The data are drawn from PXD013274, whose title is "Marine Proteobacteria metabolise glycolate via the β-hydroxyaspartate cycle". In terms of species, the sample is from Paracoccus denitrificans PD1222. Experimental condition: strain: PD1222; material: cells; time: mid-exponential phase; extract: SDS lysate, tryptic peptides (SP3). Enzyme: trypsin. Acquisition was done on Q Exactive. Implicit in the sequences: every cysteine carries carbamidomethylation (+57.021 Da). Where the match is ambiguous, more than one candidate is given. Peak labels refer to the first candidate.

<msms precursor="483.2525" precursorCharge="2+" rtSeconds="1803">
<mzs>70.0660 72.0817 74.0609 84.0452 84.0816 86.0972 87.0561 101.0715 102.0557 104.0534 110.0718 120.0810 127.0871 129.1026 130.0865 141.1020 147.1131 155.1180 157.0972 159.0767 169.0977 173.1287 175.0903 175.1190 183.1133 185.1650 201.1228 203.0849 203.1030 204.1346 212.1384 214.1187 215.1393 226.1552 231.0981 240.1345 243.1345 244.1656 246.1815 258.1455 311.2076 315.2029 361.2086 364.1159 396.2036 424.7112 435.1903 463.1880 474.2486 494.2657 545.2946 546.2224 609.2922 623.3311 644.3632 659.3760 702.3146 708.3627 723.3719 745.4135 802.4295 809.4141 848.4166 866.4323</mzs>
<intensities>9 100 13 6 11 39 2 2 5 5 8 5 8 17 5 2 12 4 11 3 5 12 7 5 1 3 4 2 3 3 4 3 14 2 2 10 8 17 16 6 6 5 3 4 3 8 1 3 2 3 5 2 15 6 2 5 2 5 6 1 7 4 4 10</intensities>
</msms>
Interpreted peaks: 147.1131 y1 +K, 246.1815 y2 +V, 361.2086 y3 +D, 609.2922 y5 +TM[Oxidation], 708.3627 y6 +V, 809.4141 y7 +T, 866.4323 y8 +G, 157.0972 b2 +VG, 258.1455 b3 +T, 130.0865 y1-NH3, 545.2946 y5-CH4SO, 644.3632 y6-CH4SO, 745.4135 y7-CH4SO, 396.2036 y7-H2O 2+, 802.4295 y8-CH4SO, 848.4166 y8-H2O, 424.7112 y8-H2O 2+, 240.1345 b3-H2O, 702.3146 b7-H2O, 129.1026 a2, 474.2486 precursor-H2O 2+, 159.0767 internal GT, 173.1287 internal TV-CO, 183.1133 internal TV-H2O, 201.1228 internal TV, 364.1159 internal TM[Oxidation]D, 463.1880 internal VTM[Oxidation]D, 72.0817 V immonium, 74.0609 T immonium, 84.0816 K-NH3 immonium, 104.0534 M immonium
Peptide call: VGTVTM[Oxidation]DVK (prob. 99%)
Mods: oxidation on M6
Chemical formula: C40H72N10O15S
Calculated monoisotopic mass: 964.4899 Da
Error: +0.5 ppm
Matched intensity: 60%
Taxon: Paracoccus denitrificans
Observed mass: 964.490 Da